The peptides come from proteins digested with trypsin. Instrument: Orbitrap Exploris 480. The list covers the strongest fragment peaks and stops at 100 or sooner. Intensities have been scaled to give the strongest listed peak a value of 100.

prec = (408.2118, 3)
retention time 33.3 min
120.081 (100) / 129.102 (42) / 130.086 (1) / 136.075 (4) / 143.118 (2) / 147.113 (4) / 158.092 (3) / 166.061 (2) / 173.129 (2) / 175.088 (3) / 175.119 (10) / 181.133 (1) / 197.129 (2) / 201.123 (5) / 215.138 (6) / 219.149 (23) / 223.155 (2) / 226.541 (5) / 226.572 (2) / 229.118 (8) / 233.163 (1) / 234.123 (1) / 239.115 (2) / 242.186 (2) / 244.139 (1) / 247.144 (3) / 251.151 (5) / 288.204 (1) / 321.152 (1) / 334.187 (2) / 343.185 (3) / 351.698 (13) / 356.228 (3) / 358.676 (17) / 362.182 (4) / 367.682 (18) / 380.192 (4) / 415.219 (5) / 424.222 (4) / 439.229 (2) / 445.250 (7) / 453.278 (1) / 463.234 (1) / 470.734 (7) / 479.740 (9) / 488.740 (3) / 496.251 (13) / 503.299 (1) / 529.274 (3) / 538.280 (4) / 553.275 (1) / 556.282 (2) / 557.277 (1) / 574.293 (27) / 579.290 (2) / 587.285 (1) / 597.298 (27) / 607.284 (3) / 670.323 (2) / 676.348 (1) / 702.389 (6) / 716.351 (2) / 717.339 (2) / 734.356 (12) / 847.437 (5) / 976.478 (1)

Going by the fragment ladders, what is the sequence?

A neutral mass of 1221.614 Da follows from the precursor at m/z 408.2118 with charge 3+.

y series read C-terminus first; origin at water plus a proton (19.018):
y1 175.119: +156.101 = R
y3 439.229: +264.110 = maybe T + Y; order not shown
y4 496.251: +57.022 = G
y5 597.298: +101.047 = T
y6 734.356: +137.058 = H
y7 847.437: +113.081 = L/I
y8 976.478: +129.041 = E
From the final y ion to the whole peptide (MH+): 246.14 = maybe F + V; order not shown

The steps fix [246.14 Da]ELHTG[264.110 Da]R, where a mass stands for residues that they leave open. Any L could be I.

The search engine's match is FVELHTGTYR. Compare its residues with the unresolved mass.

FV accounts for the 246.14 gap (calc. 246.137).
TY accounts for the 264.110 gap (calc. 264.111).
The whole peptide comes to 1221.614 Da, against 1221.614 measured.

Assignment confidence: confident
Annotated peaks: imm. F 120.081, imm. Y 136.075, y1-NH3 158.092, y1 175.119, int(VE-CO) 201.123, a2 219.149, int(LH-CO) 223.155, int(VE) 229.118, int(HT) 239.115, b2 247.144, int(LH) 251.151, y2-NH3 321.152, y6-H2O²⁺ 358.676, int(ELH-H2O) 362.182, y6²⁺ 367.682, int(ELH) 380.192, y7-H2O²⁺ 415.219, y7²⁺ 424.222, y3 439.229, y8-H2O²⁺ 479.740, y8²⁺ 488.740, y4 496.251, y9-H2O²⁺ 529.274, y9²⁺ 538.280, y5-H2O 579.290, y5 597.298, y6-H2O 716.351, y6 734.356, y7 847.437, y8 976.478